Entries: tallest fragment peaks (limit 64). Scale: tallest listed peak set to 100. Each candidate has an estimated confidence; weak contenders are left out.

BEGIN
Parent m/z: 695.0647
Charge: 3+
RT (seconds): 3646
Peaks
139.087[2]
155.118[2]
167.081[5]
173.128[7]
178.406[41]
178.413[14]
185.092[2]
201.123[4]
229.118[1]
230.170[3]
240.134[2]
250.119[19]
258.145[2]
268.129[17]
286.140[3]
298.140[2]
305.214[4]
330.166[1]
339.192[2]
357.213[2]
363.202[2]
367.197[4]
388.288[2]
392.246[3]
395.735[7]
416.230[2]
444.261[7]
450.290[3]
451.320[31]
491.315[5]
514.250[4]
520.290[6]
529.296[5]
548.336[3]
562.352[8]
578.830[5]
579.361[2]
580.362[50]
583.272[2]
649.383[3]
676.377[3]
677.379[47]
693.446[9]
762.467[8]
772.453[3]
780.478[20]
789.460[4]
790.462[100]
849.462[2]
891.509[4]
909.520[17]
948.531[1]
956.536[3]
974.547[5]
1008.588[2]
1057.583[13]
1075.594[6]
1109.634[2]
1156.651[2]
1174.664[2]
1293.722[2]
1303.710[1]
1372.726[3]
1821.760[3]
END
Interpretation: (tmtpro)-SVGELPSTVESLQ(deam)K(tmtpro)
Probability: 0.99
Close rivals: none in contention
Mods: a TMTpro tag on the N-terminus, deamidation on Q13 and a TMTpro tag on K14; Calculated monoisotopic mass: 2082.1705 Da; Precursor error: +0.8 ppm; Matched intensity: 73%; Cleavages seen: 12 of 13; Species: Homo sapiens; Stretches of unproven order: P6-S7
Peak annotations: 451.320: y1 +K(tmtpro), 580.362: y2 +Q(deam), 693.446: y3 +L, 780.478: y4 +S, 909.520: y5 +E, 1008.588: y6 +V, 1109.634: y7 +T, 1293.722: y9 +PS, 392.246: b1 +(tmtpro)-S, 491.315: b2 +V, 548.336: b3 +G, 677.379: b4 +E, 790.462: b5 +L, 974.547: b7 +PS, 1075.594: b8 +T, 1174.664: b9 +V, 1303.710: b10 +E, 562.352: y2-H2O, 762.467: y4-H2O, 891.509: y5-H2O, 772.453: b5-H2O, 956.536: b7-H2O, 1057.583: b8-H2O, 1156.651: b9-H2O, 1372.726: b11-H2O, 649.383: a4, 167.081: PS-H2O internal, 173.128: TV-CO internal, 185.092: PS internal, 201.123: TV internal, 229.118: VE internal, 268.129: VGE-H2O internal, 286.140: VGE internal, 330.166: TVE internal, 514.250: PSTVE internal, 305.214: intact tag

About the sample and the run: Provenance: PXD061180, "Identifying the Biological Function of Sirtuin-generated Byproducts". The sample is from Homo sapiens. HCT116 NP-40 lysates treated 30 min with 1 mM metabolite or water, heated 48-58 °C, soluble fraction pooled, SP3 trypsin/LysC digestion, TMTpro labelling, basic RP fractionation (12 fractions), nanoLC-MS/MS on Orbitrap Fusion Lumos, HCD MS2. Conditions of this sample: strain: HCT116; material: cell lysate; extract: soluble fraction after 48-58 °C heat gradient; multiplexed treatments: water control, O-acetyl-ADP-ribose, ADP-ribose, nicotinamide, NAD, AMP (1 mM each). The peptides result from digestion with trypsin. Run on Orbitrap Fusion Lumos, fragmented with HCD.